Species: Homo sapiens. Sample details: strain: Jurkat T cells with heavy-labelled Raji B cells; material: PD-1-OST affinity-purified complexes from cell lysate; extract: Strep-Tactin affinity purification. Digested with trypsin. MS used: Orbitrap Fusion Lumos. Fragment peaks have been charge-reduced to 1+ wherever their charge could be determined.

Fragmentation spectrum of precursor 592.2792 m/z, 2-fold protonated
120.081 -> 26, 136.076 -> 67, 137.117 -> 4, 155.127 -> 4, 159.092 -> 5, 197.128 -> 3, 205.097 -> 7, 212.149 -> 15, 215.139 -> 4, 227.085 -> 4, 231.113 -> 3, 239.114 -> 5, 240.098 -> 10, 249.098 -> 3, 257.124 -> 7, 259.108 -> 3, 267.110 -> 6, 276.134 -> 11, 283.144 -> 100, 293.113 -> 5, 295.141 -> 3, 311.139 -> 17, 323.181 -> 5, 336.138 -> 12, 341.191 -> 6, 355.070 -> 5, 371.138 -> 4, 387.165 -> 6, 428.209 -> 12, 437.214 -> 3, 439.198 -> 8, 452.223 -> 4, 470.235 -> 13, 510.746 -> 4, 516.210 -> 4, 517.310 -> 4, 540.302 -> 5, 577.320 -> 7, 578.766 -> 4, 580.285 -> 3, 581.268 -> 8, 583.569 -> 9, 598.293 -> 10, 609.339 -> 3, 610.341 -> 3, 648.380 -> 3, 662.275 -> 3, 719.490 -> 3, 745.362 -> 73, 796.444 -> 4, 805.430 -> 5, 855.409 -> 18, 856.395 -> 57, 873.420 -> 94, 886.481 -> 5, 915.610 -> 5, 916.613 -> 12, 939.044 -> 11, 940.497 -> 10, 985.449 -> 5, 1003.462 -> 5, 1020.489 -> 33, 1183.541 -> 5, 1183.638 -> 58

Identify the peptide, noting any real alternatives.
YFQFQEEGK(+8)
ID confidence: very high, 99%

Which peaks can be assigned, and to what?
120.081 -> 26 F immonium, 136.076 -> 67 Y immonium, 137.117 -> 4 y1-H2O, 155.127 -> 4 y1, 159.092 -> 5 ?, 197.128 -> 3 ?, 205.097 -> 7 ?, 212.149 -> 15 y2, 215.139 -> 4 ?, 227.085 -> 4 ?, 231.113 -> 3 ?, 239.114 -> 5 ?, 240.098 -> 10 ?, 249.098 -> 3 ?, 257.124 -> 7 ?, 259.108 -> 3 ?, 267.110 -> 6 ?, 276.134 -> 11 int FQ, 283.144 -> 100 a2, 293.113 -> 5 ?, 295.141 -> 3 ?, 311.139 -> 17 b2, 323.181 -> 5 y3-H2O, 336.138 -> 12 ?, 341.191 -> 6 y3, 355.070 -> 5 ?, 371.138 -> 4 ?, 387.165 -> 6 ?, 428.209 -> 12 y7-H2O(2+), 437.214 -> 3 y7(2+), 439.198 -> 8 b3, 452.223 -> 4 y4-H2O, 470.235 -> 13 y4, 510.746 -> 4 y8(2+), 516.210 -> 4 ?, 517.310 -> 4 ?, 540.302 -> 5 ?, 577.320 -> 7 ?, 578.766 -> 4 ?, 580.285 -> 3 y5-H2O, 581.268 -> 8 y5-NH3, 583.569 -> 9 ?, 598.293 -> 10 y5, 609.339 -> 3 ?, 610.341 -> 3 ?, 648.380 -> 3 ?, 662.275 -> 3 ?, 719.490 -> 3 ?, 745.362 -> 73 y6, 796.444 -> 4 ?, 805.430 -> 5 ?, 855.409 -> 18 y7-H2O, 856.395 -> 57 y7-NH3, 873.420 -> 94 y7, 886.481 -> 5 ?, 915.610 -> 5 ?, 916.613 -> 12 ?, 939.044 -> 11 ?, 940.497 -> 10 ?, 985.449 -> 5 ?, 1003.462 -> 5 y8-NH3, 1020.489 -> 33 y8, 1183.541 -> 5 ?, 1183.638 -> 58 ?

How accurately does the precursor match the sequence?
Theoretical m/z = 592.2791, thus error = +0.1 ppm.

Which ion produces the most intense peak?
The signal at m/z 283.144 corresponds to a2, namely the first 2 residues (YF), charge 1+, minus CO.